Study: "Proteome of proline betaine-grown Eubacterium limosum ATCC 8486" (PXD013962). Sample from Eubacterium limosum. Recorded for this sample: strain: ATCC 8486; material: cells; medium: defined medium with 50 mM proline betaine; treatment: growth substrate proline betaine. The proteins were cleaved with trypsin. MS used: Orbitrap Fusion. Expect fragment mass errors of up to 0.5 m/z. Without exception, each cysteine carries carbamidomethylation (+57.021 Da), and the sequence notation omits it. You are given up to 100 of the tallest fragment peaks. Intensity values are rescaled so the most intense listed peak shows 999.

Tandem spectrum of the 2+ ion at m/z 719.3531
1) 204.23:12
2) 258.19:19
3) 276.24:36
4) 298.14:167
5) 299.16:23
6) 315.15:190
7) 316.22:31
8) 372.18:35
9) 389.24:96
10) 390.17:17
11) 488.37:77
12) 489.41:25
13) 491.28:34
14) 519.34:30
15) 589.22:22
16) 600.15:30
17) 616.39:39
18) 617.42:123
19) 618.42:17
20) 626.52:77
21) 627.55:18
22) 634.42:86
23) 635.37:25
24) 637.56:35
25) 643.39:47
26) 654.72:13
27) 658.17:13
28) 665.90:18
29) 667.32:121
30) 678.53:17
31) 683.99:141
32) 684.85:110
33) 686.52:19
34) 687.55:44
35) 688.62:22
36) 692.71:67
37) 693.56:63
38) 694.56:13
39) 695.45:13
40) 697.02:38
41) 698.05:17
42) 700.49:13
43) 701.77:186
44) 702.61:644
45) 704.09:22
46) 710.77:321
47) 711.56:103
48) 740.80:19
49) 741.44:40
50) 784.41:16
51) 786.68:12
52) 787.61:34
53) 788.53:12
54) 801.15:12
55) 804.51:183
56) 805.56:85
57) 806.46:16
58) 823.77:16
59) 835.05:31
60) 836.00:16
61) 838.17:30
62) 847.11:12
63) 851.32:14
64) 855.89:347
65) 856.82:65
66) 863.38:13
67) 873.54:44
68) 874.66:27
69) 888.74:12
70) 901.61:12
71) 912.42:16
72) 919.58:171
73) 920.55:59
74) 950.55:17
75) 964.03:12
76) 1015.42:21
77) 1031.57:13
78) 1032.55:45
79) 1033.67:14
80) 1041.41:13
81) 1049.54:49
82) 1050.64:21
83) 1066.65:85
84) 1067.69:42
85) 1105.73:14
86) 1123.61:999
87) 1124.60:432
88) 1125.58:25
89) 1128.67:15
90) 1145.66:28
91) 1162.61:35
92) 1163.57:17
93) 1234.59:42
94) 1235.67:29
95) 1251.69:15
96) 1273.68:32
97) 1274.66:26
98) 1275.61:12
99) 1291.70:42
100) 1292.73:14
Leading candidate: WQGFDSTQVLEK (99%)
Modifications: none
Formula: C65H96N16O21
Intensity explained: 55%
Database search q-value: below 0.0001
Protein: Peptidase S8/S53 domain-containing protein (B2M23_13750, A0AAC9QW08)
Order not shown by the fragments: S6-Q8
Fragment annotation:
276.24  y2
389.24  y3
488.37  y4
804.51  y7
919.58  y8
1066.65  y9
1123.61  y10
626.52  y11^2
315.15  b2
372.18  b3
519.34  b4
634.42  b5
1162.61  b10
1291.70  b11
1234.59  y11-NH3
298.14  b2-NH3
1032.55  b9-NH3
1145.66  b10-NH3
1273.68  b11-H2O
491.28  a4
617.42  b5-NH3 or y11-H2O^2
710.77  precursor-H2O^2
390.17  y3 iso1
489.41  y4 iso1
635.37  b5 iso1
805.56  y7 iso1
920.55  y8 iso1
1033.67  b9-NH3 iso1
1067.69  y9 iso1
1124.60  y10 iso1
1163.57  b10 iso1
1235.67  y11-NH3 iso1
1292.73  b11 iso1